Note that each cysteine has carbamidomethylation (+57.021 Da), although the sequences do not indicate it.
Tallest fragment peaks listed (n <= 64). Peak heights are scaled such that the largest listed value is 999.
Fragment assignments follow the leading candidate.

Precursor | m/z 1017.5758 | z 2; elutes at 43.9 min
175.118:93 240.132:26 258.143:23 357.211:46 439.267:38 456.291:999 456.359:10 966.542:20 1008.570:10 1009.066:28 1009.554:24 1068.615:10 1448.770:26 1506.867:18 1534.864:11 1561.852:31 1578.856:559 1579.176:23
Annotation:
mz,ion
175.118,y1
456.291,y4
258.143,b3
357.211,b4
1068.615,b11
1578.856,b16
439.267,y4-NH3
240.132,b3-H2O
1008.570,precursor-H2O++
1009.066,precursor-NH3++
ID: ASVVVIGATNRPNAIDPALR (0.90)
Chemical formula: C88H152N28O27
Calculated monoisotopic mass: 2033.1382 Da
Error: -0.6 ppm
Bond coverage: 5 of 19
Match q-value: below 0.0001
Protein: Cell division cycle protein 48 (hCdc48, B5Y3R0)
Position in protein: 336-355
Observed mass: 2033.137 Da
Residues the ladder does not order: A1-V3, V5-R11, P12-D16, P17-L19

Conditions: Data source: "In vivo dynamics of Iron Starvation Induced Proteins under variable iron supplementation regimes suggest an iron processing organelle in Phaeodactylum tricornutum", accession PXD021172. Organism: Phaeodactylum tricornutum. Recorded for this sample: material: cells. Enzyme used for proteolysis: trypsin. Note that the instrument was Q Exactive Plus.